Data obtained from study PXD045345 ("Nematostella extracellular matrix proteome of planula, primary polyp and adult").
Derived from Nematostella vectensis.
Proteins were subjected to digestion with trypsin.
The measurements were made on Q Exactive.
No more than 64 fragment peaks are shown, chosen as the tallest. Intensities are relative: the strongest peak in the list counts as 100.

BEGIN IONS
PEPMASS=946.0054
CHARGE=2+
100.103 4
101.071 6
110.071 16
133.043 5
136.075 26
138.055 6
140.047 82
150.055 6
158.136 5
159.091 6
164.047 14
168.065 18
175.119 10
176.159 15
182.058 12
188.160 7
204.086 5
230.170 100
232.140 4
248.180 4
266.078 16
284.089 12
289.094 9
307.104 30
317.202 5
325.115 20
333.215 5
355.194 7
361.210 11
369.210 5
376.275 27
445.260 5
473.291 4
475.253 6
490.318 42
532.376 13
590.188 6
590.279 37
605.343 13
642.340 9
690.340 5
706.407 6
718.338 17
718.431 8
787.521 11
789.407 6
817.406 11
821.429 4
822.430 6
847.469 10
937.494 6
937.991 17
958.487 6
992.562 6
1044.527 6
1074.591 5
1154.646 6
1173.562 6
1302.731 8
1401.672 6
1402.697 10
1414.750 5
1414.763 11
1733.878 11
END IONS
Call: [TMT6plex]-MNDQVQVEIDNK[TMT6plex] (confidence 0.99)
Theoretical neutral mass: 1889.9923 Da | Precursor error: +2.1 ppm | Bond coverage: 10 of 11 | Protein's organism: Nematostella vectensis
Annotated peaks:
230.170,tag ion
490.318,y2
590.279,b3
376.275,y1
718.338,b4
605.343,y3
361.210,b1
817.406,b5
847.469,y5
718.431,y4
937.494,prec-NH3 2+
475.253,b2
1044.527,b7
789.407,a5
1401.672,b10
101.071,Imm-Q
1074.591,y7
690.340,a4
333.215,a1
473.291,y2-NH3